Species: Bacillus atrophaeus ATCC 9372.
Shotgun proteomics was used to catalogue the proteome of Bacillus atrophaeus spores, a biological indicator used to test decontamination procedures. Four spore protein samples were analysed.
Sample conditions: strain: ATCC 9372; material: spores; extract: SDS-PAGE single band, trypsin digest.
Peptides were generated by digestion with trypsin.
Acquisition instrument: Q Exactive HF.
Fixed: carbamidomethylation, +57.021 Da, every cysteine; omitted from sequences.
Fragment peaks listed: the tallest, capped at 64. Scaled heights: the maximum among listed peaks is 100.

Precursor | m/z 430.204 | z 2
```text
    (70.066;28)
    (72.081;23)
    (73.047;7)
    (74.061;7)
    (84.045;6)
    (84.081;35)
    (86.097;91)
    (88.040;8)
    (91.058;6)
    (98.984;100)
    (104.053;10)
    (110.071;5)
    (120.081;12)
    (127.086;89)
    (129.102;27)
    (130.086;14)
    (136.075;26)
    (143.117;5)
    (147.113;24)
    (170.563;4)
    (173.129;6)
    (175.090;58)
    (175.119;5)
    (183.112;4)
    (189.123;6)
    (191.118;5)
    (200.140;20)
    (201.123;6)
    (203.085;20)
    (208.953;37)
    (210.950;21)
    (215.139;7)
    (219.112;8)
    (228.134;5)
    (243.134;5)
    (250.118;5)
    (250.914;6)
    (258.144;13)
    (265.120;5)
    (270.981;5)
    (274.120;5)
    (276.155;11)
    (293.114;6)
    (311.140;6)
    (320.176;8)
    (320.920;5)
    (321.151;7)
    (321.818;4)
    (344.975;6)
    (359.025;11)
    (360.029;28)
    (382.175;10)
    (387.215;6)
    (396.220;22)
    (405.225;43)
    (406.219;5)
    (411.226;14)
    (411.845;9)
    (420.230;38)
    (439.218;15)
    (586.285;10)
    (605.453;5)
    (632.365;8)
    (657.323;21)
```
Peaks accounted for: a2 at 175.09 | imm K-NH3 at 84.08 | y1-H2O at 129.10 | imm Y at 136.08 | y1 at 147.11 | y5 at 657.32 | b2 at 203.09 | y3 at 439.22 | y1-NH3 at 130.09 | y2-H2O at 258.14 | imm F at 120.08 | y2 at 276.16 | imm M at 104.05 | int(AFY) at 382.18 | y4 at 586.29 | imm E-H2O at 84.05 | b3 at 274.12
Call: AMAFYEK
Certainty: 99%
Not ruled out: none close
Mods: none | Calculated mass: 858.3946 Da | Matched intensity: 30% | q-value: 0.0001 | Protein: Tetratricopeptide repeat family protein (BATR1942_11470, A0ABM5LZ60) | Position in protein: 53-59 | Protein's organism: Bacillus atrophaeus | Measured neutral mass: 858.393 Da | Order not fixed by the main ion series: A1-M2